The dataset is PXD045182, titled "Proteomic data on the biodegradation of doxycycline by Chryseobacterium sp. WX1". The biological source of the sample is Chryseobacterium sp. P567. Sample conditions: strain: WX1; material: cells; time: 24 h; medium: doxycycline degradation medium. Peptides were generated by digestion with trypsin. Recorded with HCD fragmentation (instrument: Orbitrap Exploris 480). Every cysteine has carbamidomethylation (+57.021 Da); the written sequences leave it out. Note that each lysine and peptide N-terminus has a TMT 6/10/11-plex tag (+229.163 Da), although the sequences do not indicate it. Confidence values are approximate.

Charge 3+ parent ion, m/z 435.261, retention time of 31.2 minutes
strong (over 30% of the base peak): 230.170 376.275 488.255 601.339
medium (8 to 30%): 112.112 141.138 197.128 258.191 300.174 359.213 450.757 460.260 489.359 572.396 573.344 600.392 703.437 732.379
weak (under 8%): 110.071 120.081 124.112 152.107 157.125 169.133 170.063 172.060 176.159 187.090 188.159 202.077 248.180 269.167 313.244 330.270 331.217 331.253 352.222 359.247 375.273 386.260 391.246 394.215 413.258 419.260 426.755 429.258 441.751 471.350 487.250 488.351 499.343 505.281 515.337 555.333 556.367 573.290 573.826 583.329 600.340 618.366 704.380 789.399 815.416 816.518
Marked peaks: 376.28 [y1], 489.36 [y2], 572.40 [y3], 703.44 [y4], 352.22 [y4^2+], 816.52 [y5], 359.21 [b1], 488.26 [b2], 601.34 [b3], 732.38 [b4], 815.42 [b5], 359.25 [y1-NH3], 471.35 [y2-H2O], 583.33 [b3-H2O], 331.22 [a1], 460.26 [a2], 573.34 [a3], 704.38 [a4], 429.26 [p-H2O^3+], 169.13 [int. T(-h2o)L-CO], 197.13 [int. T(-h2o)L], 230.17 [cleaved tag]
Ranked matches: {"EELMT(-h2o)LK": 0.90}
Modifications: dehydration on T5
Elemental formula: C53[13C]8H104N10[15N]2O16S
Calculated mass: 1302.7623 Da
Matched intensity: 71%
Observed mass: 1302.761 Da